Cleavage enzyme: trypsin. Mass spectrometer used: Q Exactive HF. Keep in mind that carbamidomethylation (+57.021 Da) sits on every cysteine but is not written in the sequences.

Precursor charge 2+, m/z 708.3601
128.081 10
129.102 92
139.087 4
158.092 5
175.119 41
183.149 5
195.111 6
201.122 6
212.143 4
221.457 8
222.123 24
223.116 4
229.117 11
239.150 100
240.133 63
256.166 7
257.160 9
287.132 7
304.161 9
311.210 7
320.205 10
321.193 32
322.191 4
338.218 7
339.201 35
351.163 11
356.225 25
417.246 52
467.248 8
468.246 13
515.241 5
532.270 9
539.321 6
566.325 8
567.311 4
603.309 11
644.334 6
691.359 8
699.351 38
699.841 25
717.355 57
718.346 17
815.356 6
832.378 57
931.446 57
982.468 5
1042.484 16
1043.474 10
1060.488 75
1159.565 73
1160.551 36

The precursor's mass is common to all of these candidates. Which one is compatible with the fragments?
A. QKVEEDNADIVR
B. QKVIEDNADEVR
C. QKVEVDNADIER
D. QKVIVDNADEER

C
Matches among the b and y ions: 7 for A, 6 for B, 13 for C and 7 for D.

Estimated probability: 0.99
Matched peaks: y1 at 175.119 | y2 at 304.161 | y3 at 417.246 | y4 at 532.270 | y5 at 603.309 | y6 at 717.355 | y7 at 832.378 | y8 at 931.446 | y9 at 1060.488 | y10 at 1159.565 | y11 2+ at 644.334 | b2 at 257.160 | b3 at 356.225 | y1-NH3 at 158.092 | y2-NH3 at 287.132 | y4-NH3 at 515.241 | y7-NH3 at 815.356 | y9-H2O at 1042.484 | y9-NH3 at 1043.474 | b2-H2O at 239.150 | b2-NH3 at 240.133 | b3-H2O at 338.218 | b3-NH3 at 339.201 | b4-NH3 at 468.246 | b5-H2O at 566.325 | b5-NH3 at 567.311 | prec-H2O 2+ at 699.351 | prec-NH3 2+ at 699.841 | int VE-CO at 201.122 | int VE at 229.117